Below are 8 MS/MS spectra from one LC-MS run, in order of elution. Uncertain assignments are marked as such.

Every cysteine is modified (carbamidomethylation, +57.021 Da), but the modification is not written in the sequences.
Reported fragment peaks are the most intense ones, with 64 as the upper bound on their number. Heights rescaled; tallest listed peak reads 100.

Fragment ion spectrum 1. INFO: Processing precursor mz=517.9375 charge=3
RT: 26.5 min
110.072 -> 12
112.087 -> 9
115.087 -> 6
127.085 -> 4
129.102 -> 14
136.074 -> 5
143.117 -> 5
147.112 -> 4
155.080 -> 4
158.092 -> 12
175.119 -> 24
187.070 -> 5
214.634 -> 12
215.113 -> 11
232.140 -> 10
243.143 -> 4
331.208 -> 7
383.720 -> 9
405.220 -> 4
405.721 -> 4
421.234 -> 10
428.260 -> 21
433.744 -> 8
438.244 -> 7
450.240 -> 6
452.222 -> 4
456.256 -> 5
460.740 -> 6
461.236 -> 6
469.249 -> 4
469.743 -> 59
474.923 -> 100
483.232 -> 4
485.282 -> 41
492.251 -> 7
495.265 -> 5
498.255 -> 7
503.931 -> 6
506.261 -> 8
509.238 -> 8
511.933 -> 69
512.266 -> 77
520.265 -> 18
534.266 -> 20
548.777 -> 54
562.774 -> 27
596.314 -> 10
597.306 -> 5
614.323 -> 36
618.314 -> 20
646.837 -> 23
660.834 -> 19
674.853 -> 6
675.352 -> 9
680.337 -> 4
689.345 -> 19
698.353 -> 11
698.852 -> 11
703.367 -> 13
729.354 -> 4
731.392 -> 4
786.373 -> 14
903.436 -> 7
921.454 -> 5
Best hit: EGLRGPRGDQ[Deamidated]GPVGR
Estimated confidence: firm
Chemical formula: C63H106N24O22
Monoisotopic mass: 1550.7914 Da
Explained intensity: 79%
Bond coverage: 12 of 14
Organism: Homo sapiens
Neutral mass: 1550.791 Da
Residues whose order the peaks leave open: L3-R4, P6-R7
Fragment assignments:
y1 175.12
y2 232.14
y3 331.21
y4 428.26
y4++ 214.63
y5 485.28
y5++ 243.14
y6 614.32
y7 729.35
y8 786.37
y10++ 520.27
y11++ 548.78
y14+++ 474.92
b2 187.07
b4 456.26
b7++ 383.72
b9++ 469.74
b10++ 534.27
b11++ 562.77
b13++ 660.83
b14++ 689.35
y1-NH3 158.09
y2-NH3 215.11
y12-NH3++ 618.31
y13-NH3++ 674.85
y14-NH3++ 703.37
b4-H2O 438.24
b5-H2O 495.27
b9-NH3 921.45
b9-H2O++ 460.74
b14-H2O++ 680.34
p-H2O+++ 511.93
p-NH3+++ 512.27
int GP-CO 127.09
int GP 155.08
imm R-NH3 112.09
y13-NH3++ isotope 675.35

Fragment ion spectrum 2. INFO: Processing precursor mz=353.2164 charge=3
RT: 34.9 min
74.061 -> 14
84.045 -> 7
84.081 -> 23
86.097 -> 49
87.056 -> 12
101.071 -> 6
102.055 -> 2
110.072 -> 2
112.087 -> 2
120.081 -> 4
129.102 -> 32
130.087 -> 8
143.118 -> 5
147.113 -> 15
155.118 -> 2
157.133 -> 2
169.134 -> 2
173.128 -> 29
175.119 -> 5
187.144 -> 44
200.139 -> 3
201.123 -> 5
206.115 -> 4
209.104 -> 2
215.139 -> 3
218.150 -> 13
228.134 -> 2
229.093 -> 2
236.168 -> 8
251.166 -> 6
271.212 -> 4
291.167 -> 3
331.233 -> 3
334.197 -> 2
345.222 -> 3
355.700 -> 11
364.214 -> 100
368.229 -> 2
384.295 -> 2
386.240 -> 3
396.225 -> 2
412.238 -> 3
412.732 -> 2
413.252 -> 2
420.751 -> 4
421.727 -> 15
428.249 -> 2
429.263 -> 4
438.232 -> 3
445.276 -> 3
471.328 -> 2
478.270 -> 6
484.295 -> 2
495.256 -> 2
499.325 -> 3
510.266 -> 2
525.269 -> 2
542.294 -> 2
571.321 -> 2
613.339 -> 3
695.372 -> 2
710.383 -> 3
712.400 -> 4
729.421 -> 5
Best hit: SLKGLNNLAK
Estimated confidence: firm
Chemical formula: C46H84N14O14
Monoisotopic mass: 1056.6291 Da
Explained intensity: 69%
Bond coverage: 8 of 9
Organism: Homo sapiens
Neutral mass: 1056.627 Da
Residues whose order the peaks leave open: S1-L2
Fragment assignments:
y1 147.11
y1++ 74.06
y2 218.15
y3 331.23
y4 445.28
y7 729.42
y8++ 429.26
b2 201.12
b4 386.24
b5 499.33
b7++ 364.21
b8++ 420.75
y1-H2O 129.10
y1-NH3 130.09
y2-H2O 200.14
y4-NH3 428.25
y5-NH3 542.29
y7-NH3 712.40
b4-H2O 368.23
b7-NH3 710.38
b7-NH3++ 355.70
b8-NH3++ 412.24
a2 173.13
a5 471.33
int LN 228.13
int NN 229.09
int KGLN 413.25
imm K-NH3 84.08
imm L/I 86.10
imm N 87.06

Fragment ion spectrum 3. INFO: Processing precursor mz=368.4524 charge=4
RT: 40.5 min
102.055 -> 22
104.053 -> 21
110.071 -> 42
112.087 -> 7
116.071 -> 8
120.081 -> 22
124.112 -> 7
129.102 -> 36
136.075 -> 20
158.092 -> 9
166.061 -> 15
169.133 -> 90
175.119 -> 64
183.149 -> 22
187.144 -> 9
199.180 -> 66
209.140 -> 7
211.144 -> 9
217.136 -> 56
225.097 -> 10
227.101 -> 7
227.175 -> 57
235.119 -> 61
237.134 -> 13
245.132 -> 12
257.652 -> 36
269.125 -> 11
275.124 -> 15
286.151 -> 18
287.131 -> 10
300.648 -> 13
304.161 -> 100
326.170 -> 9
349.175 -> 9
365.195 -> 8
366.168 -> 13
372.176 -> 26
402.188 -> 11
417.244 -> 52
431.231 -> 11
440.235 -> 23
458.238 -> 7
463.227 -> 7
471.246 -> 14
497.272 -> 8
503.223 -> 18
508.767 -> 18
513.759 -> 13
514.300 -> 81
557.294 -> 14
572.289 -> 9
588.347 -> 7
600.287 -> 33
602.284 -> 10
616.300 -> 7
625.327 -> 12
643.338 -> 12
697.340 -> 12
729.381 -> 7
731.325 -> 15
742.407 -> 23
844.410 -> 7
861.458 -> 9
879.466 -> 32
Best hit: ILMPHHVEPLER
Estimated confidence: firm
Chemical formula: C66H107N19O17S
Monoisotopic mass: 1469.7813 Da
Explained intensity: 74%
Bond coverage: 10 of 11
Organism: Homo sapiens
Neutral mass: 1469.780 Da
Residues whose order the peaks leave open: none
Fragment assignments:
y1 175.12
y2 304.16
y3 417.24
y4 514.30
y4++ 257.65
y5 643.34
y6 742.41
y7 879.47
y7++ 440.24
y8++ 508.77
y9++ 557.29
b2 227.18
b6 729.38
b6++ 365.20
y1-NH3 158.09
y2-H2O 286.15
y2-NH3 287.13
y4-NH3 497.27
y5-H2O 625.33
y7-H2O 861.46
y7-H2O++ 431.23
a2 199.18
int PL-CO 183.15
int HV-CO 209.14
int PL 211.14
int LM-CO 217.14
int EP 227.10
int PH 235.12
int HV 237.13
int LM 245.13
int HH 275.12
int VEP 326.17
int PHH 372.18
int HVEP 463.23
int PHHV 471.25
int PHHVE 600.29
int PHHVEP 697.34
imm E 102.06
imm M 104.05
imm H 110.07
imm R-NH3 112.09

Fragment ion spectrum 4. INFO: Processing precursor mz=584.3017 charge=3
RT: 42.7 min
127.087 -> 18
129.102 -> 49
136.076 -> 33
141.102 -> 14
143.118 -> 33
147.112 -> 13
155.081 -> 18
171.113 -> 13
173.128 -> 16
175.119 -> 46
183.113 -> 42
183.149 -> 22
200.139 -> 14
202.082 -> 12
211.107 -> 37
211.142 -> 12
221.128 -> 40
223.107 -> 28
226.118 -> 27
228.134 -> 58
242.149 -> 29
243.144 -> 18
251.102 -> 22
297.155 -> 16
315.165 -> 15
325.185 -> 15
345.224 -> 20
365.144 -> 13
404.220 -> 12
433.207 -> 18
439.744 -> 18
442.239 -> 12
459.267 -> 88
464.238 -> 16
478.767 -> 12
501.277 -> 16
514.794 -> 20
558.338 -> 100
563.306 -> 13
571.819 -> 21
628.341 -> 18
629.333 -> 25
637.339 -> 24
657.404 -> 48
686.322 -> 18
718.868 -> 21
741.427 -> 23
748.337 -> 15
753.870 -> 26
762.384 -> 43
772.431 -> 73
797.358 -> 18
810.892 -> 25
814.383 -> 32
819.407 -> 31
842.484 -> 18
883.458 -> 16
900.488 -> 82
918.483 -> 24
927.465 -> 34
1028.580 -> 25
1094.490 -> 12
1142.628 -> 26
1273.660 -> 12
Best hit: LNSYMNKQDVVNAVR
Estimated confidence: firm
Chemical formula: C74H123N23O24S
Monoisotopic mass: 1749.8832 Da
Explained intensity: 63%
Bond coverage: 13 of 14
Organism: Homo sapiens
Neutral mass: 1749.883 Da
Residues whose order the peaks leave open: A13-V14
Fragment assignments:
y1 175.12
y3 345.22
y4 459.27
y5 558.34
y6 657.40
y7 772.43
y8 900.49
y9 1028.58
y9++ 514.79
y10 1142.63
y10++ 571.82
y11 1273.66
y11++ 637.34
y12++ 718.87
y13++ 762.38
y14++ 819.41
b2 228.13
b3 315.17
b9 1094.49
y4-NH3 442.24
y8-NH3 883.46
y10-NH3++ 563.31
y13-NH3++ 753.87
y14-NH3++ 810.89
b2-NH3 211.11
b3-H2O 297.16
a2 200.14
int AV-CO 143.12
int AV 171.11
int NS 202.08
int SY-CO 223.11
int NK 243.14
int SY 251.10
int NSY 365.14
imm Y 136.08

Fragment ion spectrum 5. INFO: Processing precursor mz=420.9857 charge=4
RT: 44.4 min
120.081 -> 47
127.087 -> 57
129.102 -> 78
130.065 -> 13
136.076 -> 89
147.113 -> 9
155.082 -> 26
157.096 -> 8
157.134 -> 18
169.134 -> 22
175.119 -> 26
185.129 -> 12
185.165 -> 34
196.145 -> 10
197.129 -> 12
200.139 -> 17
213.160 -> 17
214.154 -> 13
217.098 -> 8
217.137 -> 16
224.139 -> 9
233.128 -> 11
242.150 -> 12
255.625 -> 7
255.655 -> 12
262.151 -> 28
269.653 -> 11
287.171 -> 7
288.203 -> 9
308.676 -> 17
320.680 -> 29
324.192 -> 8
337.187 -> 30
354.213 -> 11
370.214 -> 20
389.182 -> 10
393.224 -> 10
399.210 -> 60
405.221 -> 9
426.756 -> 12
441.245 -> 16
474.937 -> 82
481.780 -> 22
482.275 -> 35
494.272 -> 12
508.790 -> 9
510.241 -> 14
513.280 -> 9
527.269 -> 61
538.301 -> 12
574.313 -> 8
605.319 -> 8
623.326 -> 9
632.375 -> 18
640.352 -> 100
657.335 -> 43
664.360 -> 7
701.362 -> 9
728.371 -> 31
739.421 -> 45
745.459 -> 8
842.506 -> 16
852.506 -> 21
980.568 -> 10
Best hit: GPAKSPYQLVLQHSR
Estimated confidence: firm
Chemical formula: C75H121N23O21
Monoisotopic mass: 1679.9107 Da
Explained intensity: 60%
Bond coverage: 12 of 14
Organism: Homo sapiens
Neutral mass: 1679.914 Da
Residues whose order the peaks leave open: G1-P2, A3-K4
Fragment assignments:
y1 175.12
y2 262.15
y3 399.21
y4 527.27
y5 640.35
y5++ 320.68
y6 739.42
y6++ 370.21
y7 852.51
y7++ 426.76
y8 980.57
y11++ 664.36
b2 155.08
b4 354.21
b5 441.25
b6 538.30
b6++ 269.65
b7 701.36
y4-NH3 510.24
y4-NH3++ 255.63
y5-NH3 623.33
y8-H2O++ 481.78
y8-NH3++ 482.28
b4-NH3 337.19
a2 127.09
int LV-CO 185.17
int AK 200.14
int LV 213.16
int QL-CO 214.15
int QL 242.15
int AKS 287.17
int PYQ 389.18
imm Y 136.08

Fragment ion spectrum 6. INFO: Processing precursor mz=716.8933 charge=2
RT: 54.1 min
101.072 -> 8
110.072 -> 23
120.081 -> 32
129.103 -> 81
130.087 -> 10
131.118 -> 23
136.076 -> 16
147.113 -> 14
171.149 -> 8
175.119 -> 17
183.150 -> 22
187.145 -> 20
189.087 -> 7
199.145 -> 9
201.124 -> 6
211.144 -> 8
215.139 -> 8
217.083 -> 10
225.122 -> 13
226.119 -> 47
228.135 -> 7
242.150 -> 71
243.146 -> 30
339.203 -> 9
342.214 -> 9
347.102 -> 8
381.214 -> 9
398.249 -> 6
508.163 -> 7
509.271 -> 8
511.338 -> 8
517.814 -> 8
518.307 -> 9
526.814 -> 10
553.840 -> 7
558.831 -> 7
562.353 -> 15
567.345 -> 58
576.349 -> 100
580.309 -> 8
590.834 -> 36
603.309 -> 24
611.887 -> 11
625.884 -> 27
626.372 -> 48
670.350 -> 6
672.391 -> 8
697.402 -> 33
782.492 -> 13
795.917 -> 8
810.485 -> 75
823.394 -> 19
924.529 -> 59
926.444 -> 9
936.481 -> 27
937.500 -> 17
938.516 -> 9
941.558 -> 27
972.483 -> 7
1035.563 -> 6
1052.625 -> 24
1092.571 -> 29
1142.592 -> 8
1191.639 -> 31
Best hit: LQVGVINEAQFSK
Estimated confidence: firm
Chemical formula: C64H105N17O20
Monoisotopic mass: 1431.7722 Da
Explained intensity: 27%
Bond coverage: 8 of 12
Organism: Homo sapiens
Neutral mass: 1431.772 Da
Residues whose order the peaks leave open: L1-Q2, G4-V5, N7-E8, F11-S12
Fragment assignments:
y1 147.11
y3 381.21
y4 509.27
y5 580.31
y7 823.39
y8 936.48
y10 1092.57
y11 1191.64
b2 242.15
y1-H2O 129.10
y1-NH3 130.09
b2-NH3 225.12
imm Q 101.07
imm F 120.08

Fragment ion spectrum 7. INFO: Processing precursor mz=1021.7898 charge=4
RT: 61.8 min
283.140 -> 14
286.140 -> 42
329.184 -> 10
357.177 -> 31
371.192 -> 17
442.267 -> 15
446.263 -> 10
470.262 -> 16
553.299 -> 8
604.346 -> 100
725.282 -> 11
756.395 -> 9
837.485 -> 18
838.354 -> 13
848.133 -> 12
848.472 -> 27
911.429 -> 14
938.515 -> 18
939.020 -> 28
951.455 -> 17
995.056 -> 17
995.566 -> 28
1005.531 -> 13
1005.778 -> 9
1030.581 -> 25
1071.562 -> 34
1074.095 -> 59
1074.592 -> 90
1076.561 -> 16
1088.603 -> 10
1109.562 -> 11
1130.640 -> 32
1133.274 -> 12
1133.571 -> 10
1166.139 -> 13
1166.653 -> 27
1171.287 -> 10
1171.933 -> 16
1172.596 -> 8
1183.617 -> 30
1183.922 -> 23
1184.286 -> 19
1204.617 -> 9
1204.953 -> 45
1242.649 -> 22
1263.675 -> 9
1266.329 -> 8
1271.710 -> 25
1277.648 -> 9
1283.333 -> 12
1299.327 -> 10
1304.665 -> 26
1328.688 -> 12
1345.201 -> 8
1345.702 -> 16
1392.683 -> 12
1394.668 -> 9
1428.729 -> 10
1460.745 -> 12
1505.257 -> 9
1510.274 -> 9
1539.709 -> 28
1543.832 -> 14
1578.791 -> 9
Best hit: VADALTNAVAHVDDM[Oxidation]PNALSALSDLHAHKLRVDPVNFK at M+3
Estimated confidence: fair
Close rivals: VADALTNAVAHVDDM[Oxidation]PN[Deamidated]ALSALSDLHAHKLRVDPVNFK at M+2 (speculative)
Organism: Homo sapiens
Neutral mass: 4083.130 Da (M+3 peak)
Fragment assignments (top candidate):
y5 604.35
y14++ 837.49
y16++ 938.52
y17++ 995.06
y18++ 1030.58
y19++ 1074.10
y20++ 1130.64
y21++ 1166.14
y23++ 1271.71
y23+++ 848.13
y24++ 1345.20
y33+++ 1204.62
b3 286.14
b4 357.18
b5 470.26
b8 756.40
b13 1277.65
b14 1392.68
b15 1539.71
b18++ 911.43
y13-NH3 1543.83
b6-H2O 553.30
a4 329.18
a5 442.27
int PNA 283.14
int ADAL 371.19
y23+++ isotope 848.47
y16++ isotope 939.02
y17++ isotope 995.57
y19++ isotope 1074.59
y33+++ isotope 1204.95
y24++ isotope 1345.70

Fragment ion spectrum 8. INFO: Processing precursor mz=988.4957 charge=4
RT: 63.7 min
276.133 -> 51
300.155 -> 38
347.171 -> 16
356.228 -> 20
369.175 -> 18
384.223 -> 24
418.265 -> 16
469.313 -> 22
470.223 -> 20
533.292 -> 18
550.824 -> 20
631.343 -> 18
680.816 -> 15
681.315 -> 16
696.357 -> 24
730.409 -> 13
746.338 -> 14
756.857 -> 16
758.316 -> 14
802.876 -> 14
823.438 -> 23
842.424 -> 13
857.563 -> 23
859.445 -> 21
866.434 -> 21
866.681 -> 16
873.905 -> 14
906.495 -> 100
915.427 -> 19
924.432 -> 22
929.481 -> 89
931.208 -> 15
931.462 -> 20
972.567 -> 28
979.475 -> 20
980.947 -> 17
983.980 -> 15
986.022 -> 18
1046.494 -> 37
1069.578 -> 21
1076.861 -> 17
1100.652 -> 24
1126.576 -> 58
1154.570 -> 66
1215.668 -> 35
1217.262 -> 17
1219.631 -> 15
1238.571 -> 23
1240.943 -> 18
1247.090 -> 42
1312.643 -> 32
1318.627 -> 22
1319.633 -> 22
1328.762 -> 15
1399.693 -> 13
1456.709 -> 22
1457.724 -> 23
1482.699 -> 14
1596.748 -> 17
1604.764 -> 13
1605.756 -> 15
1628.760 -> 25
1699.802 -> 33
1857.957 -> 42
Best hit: DIASTPHELYRNDYATMLPDSTEIDQDTINRIIK at M+2
Estimated confidence: good
Chemical formula: C170H270N46O60S
Monoisotopic mass: 3947.9211 Da
Explained intensity: 36%
Bond coverage: 13 of 33
Organism: Homo sapiens
Neutral mass: 3949.954 Da (M+2 peak)
Residues whose order the peaks leave open: D1-I2, S4-T5, P6-D13, Y14-A15, P19-D20, S21-E23, Q26-D27, T28-K34
Fragment assignments:
y7 857.56
y9++ 550.82
y10 1215.67
y11 1328.76
y14++ 823.44
y16 1857.96
y16++ 929.48
y17++ 986.02
y29+++ 1154.57
y31+++ 1217.26
y32+++ 1240.94
b3 300.16
b13++ 756.86
b15++ 873.91
b16++ 924.43
b18++ 1046.49
b4-H2O 369.18
b5-H2O 470.22
b16-H2O++ 915.43
b17-H2O++ 980.95

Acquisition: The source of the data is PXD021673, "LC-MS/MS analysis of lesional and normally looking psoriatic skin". The sample was sourced from Homo sapiens. Sample details: material: healthy skin; clinical group: healthy volunteer. The digestion used trypsin. Spectra were recorded on Q Exactive using HCD fragmentation.